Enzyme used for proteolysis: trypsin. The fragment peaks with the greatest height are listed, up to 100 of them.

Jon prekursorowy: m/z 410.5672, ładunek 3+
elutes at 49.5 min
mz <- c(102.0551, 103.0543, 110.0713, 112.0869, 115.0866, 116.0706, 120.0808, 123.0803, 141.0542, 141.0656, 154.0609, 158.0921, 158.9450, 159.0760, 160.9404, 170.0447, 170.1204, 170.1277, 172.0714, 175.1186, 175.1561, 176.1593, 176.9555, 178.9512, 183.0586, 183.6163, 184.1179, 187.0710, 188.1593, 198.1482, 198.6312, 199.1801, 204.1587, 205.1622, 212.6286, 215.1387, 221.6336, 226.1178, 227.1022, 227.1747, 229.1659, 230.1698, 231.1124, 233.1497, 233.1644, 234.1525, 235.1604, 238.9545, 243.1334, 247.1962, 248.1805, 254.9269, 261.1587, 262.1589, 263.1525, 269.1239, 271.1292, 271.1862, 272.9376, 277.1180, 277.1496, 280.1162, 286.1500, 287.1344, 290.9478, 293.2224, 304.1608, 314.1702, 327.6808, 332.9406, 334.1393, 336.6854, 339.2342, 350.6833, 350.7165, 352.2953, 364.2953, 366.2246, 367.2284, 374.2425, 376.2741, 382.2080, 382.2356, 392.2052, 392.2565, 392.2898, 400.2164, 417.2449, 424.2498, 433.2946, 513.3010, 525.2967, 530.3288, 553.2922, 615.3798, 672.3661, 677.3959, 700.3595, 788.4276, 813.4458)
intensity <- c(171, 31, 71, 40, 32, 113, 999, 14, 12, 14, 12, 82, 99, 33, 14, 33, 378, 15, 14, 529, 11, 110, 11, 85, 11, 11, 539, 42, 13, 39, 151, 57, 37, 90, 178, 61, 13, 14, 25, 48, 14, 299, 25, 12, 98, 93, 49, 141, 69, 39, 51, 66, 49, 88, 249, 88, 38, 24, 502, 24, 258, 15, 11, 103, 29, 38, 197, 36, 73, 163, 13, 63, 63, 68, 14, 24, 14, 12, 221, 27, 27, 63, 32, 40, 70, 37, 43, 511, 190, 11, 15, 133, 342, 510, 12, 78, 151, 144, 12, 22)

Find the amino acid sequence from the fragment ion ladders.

The precursor at m/z 410.5672 with charge 3+ has a neutral mass of 1228.680 Da.

Series: y; read from: C-terminus; start: water plus a proton (19.018):
y1 175.1186: +156.1008 = R
y2 304.1608: +129.0422 = E
y3 417.2449: +113.0841 = L/I
y4 530.3288: +113.0839 = L/I
y5 677.3959: +147.0671 = F
What remains between the final y ion and the whole peptide (MH+)? 552.29 = possibly H + W, after taking off the terminal +229.16 (order not shown)

Here is the b series, read from the N-terminus and starting from a proton (1.007):
b1 367.2284: +366.2211 = H with the terminal +229.16
b2 424.2498: +57.0214 = G
b3 553.2922: +129.0424 = E
b4 700.3595: +147.0673 = F
b5 813.4458: +113.0863 = L/I
Delta (MH+ - H2O - last b): 398.23 = a stretch that the mass alone does not identify

The assignment is (+229.16)-HGEFLLER, and calculation gives its mass as 1228.677 Da. The masses do not tell L from I, so that choice is not read from the ladders.

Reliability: 99%
Fragment ions: Imm-E = 102.0551 | Imm-H = 110.0713 | Imm-R-NH3 = 112.0869 | Imm-F = 120.0808 | y1-NH3 = 158.0921 | int(GE-CO) = 159.0760 | y1 = 175.1186 | b1²⁺ = 184.1179 | int(GE) = 187.0710 | int(LL-CO) = 199.1801 | b2²⁺ = 212.6286 | int(LE-CO) = 215.1387 | int(LL) = 227.1747 | cleaved tag = 230.1698 | int(FL-CO) = 233.1644 | int(LE) = 243.1334 | int(FL) = 261.1587 | int(EF) = 277.1180 | b3²⁺ = 277.1496 | y2-H2O = 286.1500 | y2-NH3 = 287.1344 | y2 = 304.1608 | int(GEF) = 334.1393 | a1 = 339.2342 | b4²⁺ = 350.6833 | b1 = 367.2284 | int(FLL) = 374.2425 | y3-NH3 = 400.2164 | y3 = 417.2449 | b2 = 424.2498 | y4-NH3 = 513.3010 | a3 = 525.2967 | y4 = 530.3288 | b3 = 553.2922 | a4 = 672.3661 | y5 = 677.3959 | b4 = 700.3595 | y6-H2O = 788.4276 | b5 = 813.4458